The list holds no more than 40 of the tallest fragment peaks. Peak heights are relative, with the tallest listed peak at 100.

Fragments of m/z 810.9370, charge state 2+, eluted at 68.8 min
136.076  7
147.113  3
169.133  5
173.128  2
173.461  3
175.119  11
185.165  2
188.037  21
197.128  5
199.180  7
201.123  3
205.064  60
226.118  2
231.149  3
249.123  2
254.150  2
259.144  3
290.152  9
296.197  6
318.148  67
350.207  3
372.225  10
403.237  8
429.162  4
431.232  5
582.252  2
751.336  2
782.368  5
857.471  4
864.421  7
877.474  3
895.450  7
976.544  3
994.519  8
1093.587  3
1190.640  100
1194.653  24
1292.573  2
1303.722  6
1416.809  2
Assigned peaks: y10 (1190.640) | b3 (318.148) | b2 (205.064) | y1 (175.119) | a3 (290.152) | a4 (403.237) | y8 (994.519) | y7 (895.450) | imm(Y) (136.076) | int. PVV (296.197) | y11 (1303.722) | int. PV-CO (169.133) | b4 (431.232) | y6 (782.368) | int. PV (197.128) | int. TV (201.123) | y9 (1093.587) | y12 (1416.809) | b3-CH4SO (254.150) | y4 (582.252) | int. TV-CO (173.128)
Putative peptide: GM(ox)IIPVVITVYEDR
P(correct): 75%
Other candidates: GM(ox)LIPVVITVYEDR (20%)
The sequence fits with Ile and with Leu.

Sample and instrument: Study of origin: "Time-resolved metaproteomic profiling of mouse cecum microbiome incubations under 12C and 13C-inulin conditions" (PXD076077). Digestion of the proteins employed trypsin. Acquisition: HCD on Orbitrap Fusion.